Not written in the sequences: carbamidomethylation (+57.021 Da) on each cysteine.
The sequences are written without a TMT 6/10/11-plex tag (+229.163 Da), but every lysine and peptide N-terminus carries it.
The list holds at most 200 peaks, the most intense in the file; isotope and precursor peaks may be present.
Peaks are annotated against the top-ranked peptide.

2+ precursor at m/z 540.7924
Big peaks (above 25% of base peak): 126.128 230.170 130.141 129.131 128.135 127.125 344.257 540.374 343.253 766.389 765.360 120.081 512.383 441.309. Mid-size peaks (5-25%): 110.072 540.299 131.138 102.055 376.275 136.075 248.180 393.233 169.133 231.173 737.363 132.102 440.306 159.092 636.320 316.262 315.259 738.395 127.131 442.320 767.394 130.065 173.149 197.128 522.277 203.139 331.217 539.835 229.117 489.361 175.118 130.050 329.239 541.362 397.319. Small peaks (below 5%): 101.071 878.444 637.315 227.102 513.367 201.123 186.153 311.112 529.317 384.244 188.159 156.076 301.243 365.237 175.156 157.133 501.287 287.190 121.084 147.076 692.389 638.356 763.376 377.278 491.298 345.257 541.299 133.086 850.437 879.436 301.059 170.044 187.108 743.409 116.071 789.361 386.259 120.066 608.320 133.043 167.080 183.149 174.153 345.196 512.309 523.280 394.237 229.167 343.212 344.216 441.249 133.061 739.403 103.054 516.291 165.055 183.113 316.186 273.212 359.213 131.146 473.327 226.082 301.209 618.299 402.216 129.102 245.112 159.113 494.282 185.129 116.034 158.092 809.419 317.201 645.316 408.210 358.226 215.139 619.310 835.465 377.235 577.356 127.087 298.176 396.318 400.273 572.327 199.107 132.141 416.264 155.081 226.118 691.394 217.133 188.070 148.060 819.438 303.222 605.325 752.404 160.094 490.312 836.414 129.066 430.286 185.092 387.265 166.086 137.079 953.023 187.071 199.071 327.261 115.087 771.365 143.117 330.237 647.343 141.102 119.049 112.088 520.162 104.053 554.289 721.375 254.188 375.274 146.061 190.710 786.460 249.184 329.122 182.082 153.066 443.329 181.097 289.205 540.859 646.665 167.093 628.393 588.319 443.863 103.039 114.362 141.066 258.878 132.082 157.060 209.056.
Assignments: tag reporter = 126.128, cleaved tag = 230.170, tag reporter = 130.141, tag reporter = 129.131, tag reporter = 128.135, tag reporter = 127.125, b(4) = 765.360, tag reporter = 131.138, imm E = 102.055, imm Y = 136.075, b(1) = 393.233, cleaved tag iso1 = 231.173, a(4) = 737.363, y(1) = 132.102, b(3) = 636.320, tag reporter = 127.131, b(2) = 522.277, y(2) = 203.139, b(5) = 878.444, a(1) = 365.237, a(3) = 608.320, b(2) iso1 = 523.280, b(1) iso1 = 394.237, tag reporter = 131.146, a(2) = 494.282, y(2)-H2O = 185.129, imm Y iso1 = 137.079
Shortlist:
#1 YENELAL - favoured
Observed mass: 1079.570 Da

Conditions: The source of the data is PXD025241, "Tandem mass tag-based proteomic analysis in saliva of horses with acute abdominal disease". Sample organism: Equus caballus. The sample: material: saliva; mixed conditions: acute abdominal disease and healthy horses with pooled internal standard. The digest was prepared with trypsin. The peptides were measured on Q Exactive Plus.